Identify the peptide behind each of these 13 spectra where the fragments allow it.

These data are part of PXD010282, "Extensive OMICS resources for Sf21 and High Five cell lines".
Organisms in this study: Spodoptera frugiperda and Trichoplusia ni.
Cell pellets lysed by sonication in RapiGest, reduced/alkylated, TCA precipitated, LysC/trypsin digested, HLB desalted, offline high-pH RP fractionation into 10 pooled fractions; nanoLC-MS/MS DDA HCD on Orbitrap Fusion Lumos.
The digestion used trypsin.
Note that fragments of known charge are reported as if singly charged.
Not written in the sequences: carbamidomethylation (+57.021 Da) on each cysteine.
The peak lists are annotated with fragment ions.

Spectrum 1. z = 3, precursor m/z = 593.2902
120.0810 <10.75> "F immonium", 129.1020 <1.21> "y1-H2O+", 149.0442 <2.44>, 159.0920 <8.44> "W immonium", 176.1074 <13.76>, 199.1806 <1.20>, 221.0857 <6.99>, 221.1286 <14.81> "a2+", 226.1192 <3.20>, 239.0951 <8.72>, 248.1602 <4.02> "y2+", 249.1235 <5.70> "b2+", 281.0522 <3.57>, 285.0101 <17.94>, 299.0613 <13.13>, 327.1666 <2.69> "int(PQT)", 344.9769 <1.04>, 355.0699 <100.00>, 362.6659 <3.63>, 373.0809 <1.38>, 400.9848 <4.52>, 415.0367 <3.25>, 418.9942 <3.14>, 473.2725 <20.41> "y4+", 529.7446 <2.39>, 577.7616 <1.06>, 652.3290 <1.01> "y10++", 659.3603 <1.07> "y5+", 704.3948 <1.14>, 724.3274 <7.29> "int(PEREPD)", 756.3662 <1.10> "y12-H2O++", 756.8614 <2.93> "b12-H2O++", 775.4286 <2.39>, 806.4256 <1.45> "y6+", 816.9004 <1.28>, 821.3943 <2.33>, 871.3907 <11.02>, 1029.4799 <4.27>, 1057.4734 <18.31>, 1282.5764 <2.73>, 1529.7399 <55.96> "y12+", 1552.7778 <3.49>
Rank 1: FTPEREPDFWPQTK (0.90)
Formula: C83H116N20O24 | Calculated monoisotopic mass: 1776.8471 Da | Cleavages seen: 6 of 13

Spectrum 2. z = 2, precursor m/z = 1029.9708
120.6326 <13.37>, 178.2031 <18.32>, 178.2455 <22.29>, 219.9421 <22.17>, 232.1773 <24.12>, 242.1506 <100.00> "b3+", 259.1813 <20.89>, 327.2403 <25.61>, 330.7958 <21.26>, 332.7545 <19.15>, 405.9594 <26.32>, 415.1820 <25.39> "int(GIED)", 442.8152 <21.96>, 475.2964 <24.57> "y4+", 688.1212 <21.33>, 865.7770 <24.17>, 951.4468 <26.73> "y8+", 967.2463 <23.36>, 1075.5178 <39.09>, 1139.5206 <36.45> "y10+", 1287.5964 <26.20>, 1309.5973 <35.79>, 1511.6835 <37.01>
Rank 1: LAGIEDSSFGMDDM(+15.99)VQSLK (0.55) or something else (0.45)

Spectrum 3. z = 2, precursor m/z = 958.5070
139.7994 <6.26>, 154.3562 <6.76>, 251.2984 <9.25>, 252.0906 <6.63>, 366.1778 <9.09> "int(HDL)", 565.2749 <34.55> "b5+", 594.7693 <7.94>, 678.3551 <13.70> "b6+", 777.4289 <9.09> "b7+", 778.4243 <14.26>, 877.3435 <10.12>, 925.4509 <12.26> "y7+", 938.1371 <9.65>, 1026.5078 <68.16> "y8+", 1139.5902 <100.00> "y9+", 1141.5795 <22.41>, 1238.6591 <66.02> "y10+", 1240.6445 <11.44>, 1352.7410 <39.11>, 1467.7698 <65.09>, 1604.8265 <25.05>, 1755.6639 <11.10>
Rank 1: LAQHDLVLTTYNIMQR (0.90)
Formula: C84H138N24O25S | Calculated monoisotopic mass: 1914.9986 Da | Cleavages seen: 5 of 15

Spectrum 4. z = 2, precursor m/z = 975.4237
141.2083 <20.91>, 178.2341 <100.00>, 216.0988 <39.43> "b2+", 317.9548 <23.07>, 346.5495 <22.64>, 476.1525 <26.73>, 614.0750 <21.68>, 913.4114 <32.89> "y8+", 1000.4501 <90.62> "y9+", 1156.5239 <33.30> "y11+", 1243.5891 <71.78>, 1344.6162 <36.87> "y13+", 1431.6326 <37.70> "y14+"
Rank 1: NTSESSTSGVSSCDSFLGK (0.90)
Formula: C77H124N22O35S | Calculated monoisotopic mass: 1948.8320 Da | Cleavages seen: 6 of 18

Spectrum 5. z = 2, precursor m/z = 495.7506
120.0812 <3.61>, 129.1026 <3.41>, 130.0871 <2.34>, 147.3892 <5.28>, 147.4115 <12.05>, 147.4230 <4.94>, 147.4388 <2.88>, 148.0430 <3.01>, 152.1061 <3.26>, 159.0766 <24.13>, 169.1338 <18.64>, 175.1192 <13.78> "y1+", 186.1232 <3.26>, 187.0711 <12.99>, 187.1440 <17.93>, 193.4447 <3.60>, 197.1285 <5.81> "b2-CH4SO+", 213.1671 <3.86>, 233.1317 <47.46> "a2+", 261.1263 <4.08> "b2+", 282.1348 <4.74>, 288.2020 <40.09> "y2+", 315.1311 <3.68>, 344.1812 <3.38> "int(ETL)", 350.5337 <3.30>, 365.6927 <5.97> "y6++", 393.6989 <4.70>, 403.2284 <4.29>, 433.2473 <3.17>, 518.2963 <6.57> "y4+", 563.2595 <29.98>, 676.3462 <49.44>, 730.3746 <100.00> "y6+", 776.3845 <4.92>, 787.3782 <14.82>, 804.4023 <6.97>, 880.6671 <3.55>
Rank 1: M(+15.99)IPDETLR (0.90)
Formula: C41H71N11O15S | Calculated monoisotopic mass: 989.4852 Da | Cleavages seen: 4 of 7

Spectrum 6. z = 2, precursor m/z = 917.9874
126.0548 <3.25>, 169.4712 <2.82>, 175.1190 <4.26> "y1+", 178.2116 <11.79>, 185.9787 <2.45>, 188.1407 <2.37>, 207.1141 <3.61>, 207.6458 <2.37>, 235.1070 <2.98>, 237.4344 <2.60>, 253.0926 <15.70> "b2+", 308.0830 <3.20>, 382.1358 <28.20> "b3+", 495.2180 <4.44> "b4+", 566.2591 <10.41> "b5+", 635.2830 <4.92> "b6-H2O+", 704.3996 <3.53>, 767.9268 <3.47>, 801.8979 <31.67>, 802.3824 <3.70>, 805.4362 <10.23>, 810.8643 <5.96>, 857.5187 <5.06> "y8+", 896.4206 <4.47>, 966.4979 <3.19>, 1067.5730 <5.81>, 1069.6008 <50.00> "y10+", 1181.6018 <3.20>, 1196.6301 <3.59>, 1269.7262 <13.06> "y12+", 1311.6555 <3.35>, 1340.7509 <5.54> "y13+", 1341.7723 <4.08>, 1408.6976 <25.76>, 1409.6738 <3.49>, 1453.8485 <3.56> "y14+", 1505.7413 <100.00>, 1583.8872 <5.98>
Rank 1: DHELASLPDAVLQSLAR (0.90)
Formula: C79H131N23O27 | Calculated monoisotopic mass: 1833.9585 Da | Cleavages seen: 7 of 16

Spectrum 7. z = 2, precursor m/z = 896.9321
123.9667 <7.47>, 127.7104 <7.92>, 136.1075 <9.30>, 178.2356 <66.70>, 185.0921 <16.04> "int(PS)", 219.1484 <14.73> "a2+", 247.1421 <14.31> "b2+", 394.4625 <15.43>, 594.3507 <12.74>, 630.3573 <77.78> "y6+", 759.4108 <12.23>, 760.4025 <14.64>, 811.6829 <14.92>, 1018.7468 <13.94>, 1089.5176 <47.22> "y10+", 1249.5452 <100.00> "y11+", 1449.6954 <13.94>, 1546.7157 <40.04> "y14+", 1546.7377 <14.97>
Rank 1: VFPSLCNSEEPSSAIR (0.90)
Formula: C76H121N21O27S | Calculated monoisotopic mass: 1791.8461 Da | Cleavages seen: 4 of 15

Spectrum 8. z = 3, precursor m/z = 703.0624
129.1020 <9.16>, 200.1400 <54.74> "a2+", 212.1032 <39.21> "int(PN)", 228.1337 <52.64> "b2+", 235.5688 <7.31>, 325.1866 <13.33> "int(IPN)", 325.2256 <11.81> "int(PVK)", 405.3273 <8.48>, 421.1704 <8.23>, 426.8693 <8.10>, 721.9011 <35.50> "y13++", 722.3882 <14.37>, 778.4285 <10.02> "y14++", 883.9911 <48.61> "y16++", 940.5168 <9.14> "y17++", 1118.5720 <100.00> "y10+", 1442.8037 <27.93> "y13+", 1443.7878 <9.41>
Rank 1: NIIPNLPVKPGLEGYVMPR (0.90)
Formula: C97H159N25O25S | Calculated monoisotopic mass: 2106.1660 Da | Cleavages seen: 5 of 18

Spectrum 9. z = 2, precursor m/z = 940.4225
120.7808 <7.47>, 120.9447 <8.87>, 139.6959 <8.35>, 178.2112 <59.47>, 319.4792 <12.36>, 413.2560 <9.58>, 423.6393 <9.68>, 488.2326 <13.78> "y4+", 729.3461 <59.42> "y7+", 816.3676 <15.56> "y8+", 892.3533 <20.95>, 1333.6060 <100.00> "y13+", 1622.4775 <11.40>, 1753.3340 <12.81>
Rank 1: ASIAGM(+15.99)PTGDFSPGSPDEK (0.60) or something else (0.40)

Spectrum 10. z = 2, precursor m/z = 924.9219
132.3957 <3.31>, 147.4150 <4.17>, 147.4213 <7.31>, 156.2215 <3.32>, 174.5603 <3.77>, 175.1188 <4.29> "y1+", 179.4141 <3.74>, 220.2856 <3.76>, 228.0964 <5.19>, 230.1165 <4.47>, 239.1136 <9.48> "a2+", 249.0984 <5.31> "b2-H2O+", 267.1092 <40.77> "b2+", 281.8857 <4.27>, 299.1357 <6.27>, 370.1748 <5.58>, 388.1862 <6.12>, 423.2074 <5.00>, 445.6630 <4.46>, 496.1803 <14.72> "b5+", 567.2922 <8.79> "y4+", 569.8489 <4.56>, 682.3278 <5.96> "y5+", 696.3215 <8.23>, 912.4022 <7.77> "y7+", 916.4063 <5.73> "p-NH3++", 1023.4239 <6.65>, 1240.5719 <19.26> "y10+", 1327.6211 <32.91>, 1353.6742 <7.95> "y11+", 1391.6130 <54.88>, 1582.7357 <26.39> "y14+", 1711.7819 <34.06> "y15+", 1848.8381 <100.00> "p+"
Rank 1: HEGGDINTITEDYTQR (0.99)
Formula: C76H117N23O31 | Calculated monoisotopic mass: 1847.8286 Da | Cleavages seen: 8 of 15

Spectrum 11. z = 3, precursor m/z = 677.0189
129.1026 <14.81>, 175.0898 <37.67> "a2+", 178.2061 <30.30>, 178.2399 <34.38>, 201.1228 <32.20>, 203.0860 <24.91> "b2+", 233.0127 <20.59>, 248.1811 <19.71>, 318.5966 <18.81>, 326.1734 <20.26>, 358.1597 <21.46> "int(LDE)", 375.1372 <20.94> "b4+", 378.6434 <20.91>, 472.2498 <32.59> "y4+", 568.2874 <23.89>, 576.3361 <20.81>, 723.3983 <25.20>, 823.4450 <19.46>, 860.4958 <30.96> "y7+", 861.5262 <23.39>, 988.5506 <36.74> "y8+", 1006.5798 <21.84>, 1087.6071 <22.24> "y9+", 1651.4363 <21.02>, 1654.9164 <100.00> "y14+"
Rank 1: MAGDPLDELVQFLKPEAR (0.90)
Formula: C90H145N23O28S | Calculated monoisotopic mass: 2028.0350 Da | Cleavages seen: 6 of 17

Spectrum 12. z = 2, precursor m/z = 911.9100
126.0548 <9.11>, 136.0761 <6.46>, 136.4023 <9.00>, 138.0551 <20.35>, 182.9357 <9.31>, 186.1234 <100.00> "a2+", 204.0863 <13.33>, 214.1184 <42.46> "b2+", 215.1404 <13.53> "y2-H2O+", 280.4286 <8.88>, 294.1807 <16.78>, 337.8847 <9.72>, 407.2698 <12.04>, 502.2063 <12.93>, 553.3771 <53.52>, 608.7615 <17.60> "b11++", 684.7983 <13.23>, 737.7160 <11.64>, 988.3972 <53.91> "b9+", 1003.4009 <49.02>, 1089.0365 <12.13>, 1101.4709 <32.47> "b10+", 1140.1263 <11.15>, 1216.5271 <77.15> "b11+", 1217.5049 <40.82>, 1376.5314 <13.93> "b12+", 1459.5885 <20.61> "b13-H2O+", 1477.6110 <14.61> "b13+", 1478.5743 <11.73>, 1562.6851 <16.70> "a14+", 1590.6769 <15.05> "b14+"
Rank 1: NVSDGRDEDLDCTLLT (0.90)
Formula: C72H119N21O32S | Calculated monoisotopic mass: 1821.8051 Da | Cleavages seen: 7 of 15

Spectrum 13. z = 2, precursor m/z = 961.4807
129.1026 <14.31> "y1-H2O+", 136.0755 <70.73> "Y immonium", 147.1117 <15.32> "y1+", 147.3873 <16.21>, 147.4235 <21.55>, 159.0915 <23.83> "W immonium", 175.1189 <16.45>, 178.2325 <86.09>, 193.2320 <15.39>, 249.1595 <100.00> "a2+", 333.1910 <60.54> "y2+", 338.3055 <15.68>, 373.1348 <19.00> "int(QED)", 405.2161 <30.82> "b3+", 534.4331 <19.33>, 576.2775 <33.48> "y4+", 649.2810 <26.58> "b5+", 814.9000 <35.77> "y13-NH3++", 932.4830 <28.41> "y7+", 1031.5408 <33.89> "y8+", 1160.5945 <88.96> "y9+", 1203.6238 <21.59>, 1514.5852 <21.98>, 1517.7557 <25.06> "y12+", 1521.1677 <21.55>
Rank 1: YLQEDIEVDKINEWK (0.99)
Formula: C87H132N20O29 | Calculated monoisotopic mass: 1920.9469 Da | Cleavages seen: 8 of 14